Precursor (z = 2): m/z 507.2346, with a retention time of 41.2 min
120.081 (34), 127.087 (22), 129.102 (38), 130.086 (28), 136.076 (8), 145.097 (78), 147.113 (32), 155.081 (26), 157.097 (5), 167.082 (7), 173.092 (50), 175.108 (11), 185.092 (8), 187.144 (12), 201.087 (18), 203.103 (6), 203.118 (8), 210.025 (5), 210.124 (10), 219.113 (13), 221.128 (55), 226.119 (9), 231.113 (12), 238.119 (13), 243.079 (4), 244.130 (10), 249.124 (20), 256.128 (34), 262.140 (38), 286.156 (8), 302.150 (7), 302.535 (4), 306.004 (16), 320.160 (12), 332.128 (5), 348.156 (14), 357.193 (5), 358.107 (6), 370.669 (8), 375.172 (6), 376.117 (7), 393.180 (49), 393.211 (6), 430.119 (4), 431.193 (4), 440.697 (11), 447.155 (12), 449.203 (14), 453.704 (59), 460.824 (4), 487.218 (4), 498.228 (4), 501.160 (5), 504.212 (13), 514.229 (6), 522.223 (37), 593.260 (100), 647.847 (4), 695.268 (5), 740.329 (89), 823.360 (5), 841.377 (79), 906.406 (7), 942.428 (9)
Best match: ATTFAEMDK
ID confidence: 99%
PTMs: none | Elemental formula: C43H68N10O16S | Calculated monoisotopic mass: 1012.4535 Da | Mass error: +1.1 ppm | Intensity explained: 80% | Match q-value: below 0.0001 | Source protein: Protein virilizer (LOC113498227, A0A7E5W057) | Protein positions: 655-663 | Taxon: Trichoplusia ni | Neutral mass: 1012.455 Da | Order taken from the database: none
Peak assignments: [(120.08, "Imm-F"), (129.10, "y1-H2O"), (130.09, "y1-NH3"), (145.10, "a2"), (147.11, "y1"), (155.08, "b2-H2O"), (173.09, "b2"), (175.11, "TT-CO internal"), (185.09, "TT-H2O internal"), (201.09, "AE internal"), (203.10, "TT internal"), (219.11, "FA internal"), (221.13, "TF-CO internal"), (231.11, "TF-H2O internal"), (244.13, "y2-H2O"), (249.12, "TF internal"), (256.13, "b3-H2O"), (262.14, "y2"), (302.15, "TFA-H2O internal"), (320.16, "TFA internal"), (332.13, "AEM internal"), (348.16, "FAE internal"), (358.11, "EMD-H2O internal"), (370.67, "y6²⁺"), (375.17, "y3-H2O"), (376.12, "EMD internal"), (393.18, "y3"), (447.16, "AEMD internal"), (449.20, "TFAE internal"), (498.23, "precursor-H2O²⁺"), (504.21, "y4-H2O"), (522.22, "y4"), (593.26, "y5"), (740.33, "y6"), (823.36, "y7-H2O"), (841.38, "y7"), (942.43, "y8")]

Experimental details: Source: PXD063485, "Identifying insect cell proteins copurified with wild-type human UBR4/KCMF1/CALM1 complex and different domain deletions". The sample derives from Trichoplusia ni. Experimental condition: strain: High Five cells; material: purified recombinant human UBR4/KCMF1/CALM1 complex with copurified insect proteins; extract: HisTrap affinity and size-exclusion purification. Digestion of the proteins employed trypsin. Precursors were fragmented using HCD; instrument: Orbitrap Exploris 480.